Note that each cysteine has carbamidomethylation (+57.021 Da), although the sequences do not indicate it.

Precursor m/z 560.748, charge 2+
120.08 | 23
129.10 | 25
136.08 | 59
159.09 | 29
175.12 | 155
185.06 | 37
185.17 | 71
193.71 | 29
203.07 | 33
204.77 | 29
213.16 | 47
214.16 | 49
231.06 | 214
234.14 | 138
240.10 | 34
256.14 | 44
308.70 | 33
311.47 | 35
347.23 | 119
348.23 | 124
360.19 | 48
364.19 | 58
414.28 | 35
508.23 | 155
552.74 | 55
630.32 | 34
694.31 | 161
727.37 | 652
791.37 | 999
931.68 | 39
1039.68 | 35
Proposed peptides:
#1 DDVPWWM(ox)R | very high
PTMs: oxidation on M7
Chemical formula: C51H69N13O14S
Theoretical neutral mass: 1119.4808 Da
Share of listed intensity explained: 67%
Bond coverage: 5 of 7
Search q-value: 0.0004
Order not shown by the fragments: W6-M7
Fragment matches: 175.12: y1, 508.23: y3, 694.31: y4, 791.37: y5, 231.06: b2, 727.37: y5-64, 203.07: a2, 159.09: imm(W)

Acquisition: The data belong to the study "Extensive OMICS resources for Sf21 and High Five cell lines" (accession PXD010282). The study covers Spodoptera frugiperda and Trichoplusia ni. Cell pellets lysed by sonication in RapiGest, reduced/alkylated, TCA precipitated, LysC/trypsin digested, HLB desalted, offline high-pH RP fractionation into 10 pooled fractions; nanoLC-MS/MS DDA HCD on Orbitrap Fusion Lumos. Conditions of this sample: strain: High Five; material: cells; extract: tryptic peptides, high pH reversed-phase prefractionated; method: MaxQuant Andromeda peak list, HCD FTMS. The proteins had been digested by trypsin. Charge deconvolution was applied to those fragments whose charge was readable.